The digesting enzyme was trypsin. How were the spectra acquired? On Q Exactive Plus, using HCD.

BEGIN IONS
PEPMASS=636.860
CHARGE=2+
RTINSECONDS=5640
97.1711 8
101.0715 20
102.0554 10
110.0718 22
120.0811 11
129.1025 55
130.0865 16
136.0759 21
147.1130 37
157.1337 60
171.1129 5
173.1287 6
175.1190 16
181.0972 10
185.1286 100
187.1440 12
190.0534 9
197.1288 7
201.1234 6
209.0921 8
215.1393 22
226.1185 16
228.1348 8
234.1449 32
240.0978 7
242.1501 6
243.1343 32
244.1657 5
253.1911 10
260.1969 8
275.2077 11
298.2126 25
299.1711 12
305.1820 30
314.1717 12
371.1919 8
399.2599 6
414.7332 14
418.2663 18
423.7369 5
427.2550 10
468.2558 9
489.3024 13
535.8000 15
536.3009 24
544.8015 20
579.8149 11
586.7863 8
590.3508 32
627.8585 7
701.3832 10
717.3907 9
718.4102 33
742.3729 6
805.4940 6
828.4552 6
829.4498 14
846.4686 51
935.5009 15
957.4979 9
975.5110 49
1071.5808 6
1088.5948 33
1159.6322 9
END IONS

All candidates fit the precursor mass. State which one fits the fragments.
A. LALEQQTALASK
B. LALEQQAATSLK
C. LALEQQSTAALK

Answer: A
Matched fragment ions of the b and y series: 16 for A, 13 for B and 13 for C.

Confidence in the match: 0.99
Assignments: 147.11: y1 +K, 234.14: y2 +S, 305.18: y3 +A, 418.27: y4 +L, 489.30: y5 +A, 590.35: y6 +T, 718.41: y7 +Q, 846.47: y8 +Q, 423.74: y8++, 975.51: y9 +E, 1088.59: y10 +L, 544.80: y10++, 1159.63: y11 +A, 185.13: b2 +LA, 298.21: b3 +L, 427.26: b4 +E, 129.10: y1-H2O, 130.09: y1-NH3, 701.38: y7-NH3, 828.46: y8-H2O, 829.45: y8-NH3, 414.73: y8-H2O++, 957.50: y9-H2O, 535.80: y10-H2O++, 157.13: a2, 399.26: a4, 627.86: prec-H2O++, 215.14: internal LE-CO, 243.13: internal LE, 314.17: internal ALE, 371.19: internal LEQ, 101.07: imm. Q, 102.06: imm. E